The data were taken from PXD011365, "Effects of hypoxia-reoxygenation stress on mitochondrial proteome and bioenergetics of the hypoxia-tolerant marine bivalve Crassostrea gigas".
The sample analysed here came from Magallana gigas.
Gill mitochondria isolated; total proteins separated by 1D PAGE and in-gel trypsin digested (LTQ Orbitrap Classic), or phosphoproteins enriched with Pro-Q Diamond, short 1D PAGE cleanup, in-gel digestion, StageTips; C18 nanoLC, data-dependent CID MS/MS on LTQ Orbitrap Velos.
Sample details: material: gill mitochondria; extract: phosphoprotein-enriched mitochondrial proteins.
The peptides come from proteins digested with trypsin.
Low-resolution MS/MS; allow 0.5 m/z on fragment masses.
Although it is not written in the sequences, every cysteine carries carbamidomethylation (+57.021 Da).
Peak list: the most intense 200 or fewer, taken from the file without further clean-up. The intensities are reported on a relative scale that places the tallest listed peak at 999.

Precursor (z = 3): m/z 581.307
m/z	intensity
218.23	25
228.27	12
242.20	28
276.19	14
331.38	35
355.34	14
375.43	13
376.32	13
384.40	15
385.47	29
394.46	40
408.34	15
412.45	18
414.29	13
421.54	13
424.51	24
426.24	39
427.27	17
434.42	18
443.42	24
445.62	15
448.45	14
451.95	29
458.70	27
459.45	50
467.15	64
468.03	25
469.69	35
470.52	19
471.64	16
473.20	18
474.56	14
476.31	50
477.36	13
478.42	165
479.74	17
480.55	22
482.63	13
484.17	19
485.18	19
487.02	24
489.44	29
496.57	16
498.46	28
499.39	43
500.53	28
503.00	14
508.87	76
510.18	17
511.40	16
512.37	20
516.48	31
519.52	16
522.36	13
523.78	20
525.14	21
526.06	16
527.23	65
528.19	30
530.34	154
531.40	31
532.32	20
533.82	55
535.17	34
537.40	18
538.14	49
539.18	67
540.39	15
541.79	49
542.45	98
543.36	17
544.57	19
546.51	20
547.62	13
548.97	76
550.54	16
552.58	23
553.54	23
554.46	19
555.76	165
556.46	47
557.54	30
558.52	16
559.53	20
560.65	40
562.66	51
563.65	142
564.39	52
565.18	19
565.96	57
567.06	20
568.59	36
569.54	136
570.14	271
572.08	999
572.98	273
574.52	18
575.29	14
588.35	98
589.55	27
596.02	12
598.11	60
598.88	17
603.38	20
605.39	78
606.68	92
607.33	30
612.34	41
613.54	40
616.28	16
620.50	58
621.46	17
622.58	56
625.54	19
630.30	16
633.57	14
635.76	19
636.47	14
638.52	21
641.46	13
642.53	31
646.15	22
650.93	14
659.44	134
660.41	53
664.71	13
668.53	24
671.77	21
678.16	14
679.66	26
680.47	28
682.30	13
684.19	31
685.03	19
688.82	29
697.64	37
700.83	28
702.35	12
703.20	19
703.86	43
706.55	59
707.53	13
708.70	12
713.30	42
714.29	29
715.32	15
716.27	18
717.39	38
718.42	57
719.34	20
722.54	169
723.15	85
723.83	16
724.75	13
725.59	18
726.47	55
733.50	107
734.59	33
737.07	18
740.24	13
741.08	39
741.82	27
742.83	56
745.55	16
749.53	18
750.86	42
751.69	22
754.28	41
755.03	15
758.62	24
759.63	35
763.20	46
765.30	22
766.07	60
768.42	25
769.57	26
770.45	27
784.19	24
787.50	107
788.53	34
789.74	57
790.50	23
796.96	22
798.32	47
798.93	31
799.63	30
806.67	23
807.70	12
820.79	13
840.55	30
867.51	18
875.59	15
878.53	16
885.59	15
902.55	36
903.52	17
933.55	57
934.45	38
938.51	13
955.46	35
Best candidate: LKAADLNNDQEAQIAK
Probability: 99%
Bonds covered: 9 of 15
Precursor neutral mass: 1740.899 Da
Peak annotations:
mz,ion
218.23,y2
242.20,b2
478.42,b9(2+)
499.39,b5
530.34,y5
531.40,y5 iso1
542.45,b10(2+)
606.68,b11(2+)
612.34,b6
659.44,y6
660.41,y6 iso1
726.47,b7
787.50,y7
788.53,y7 iso1
840.55,b8
902.55,y8
903.52,y8 iso1
955.46,b9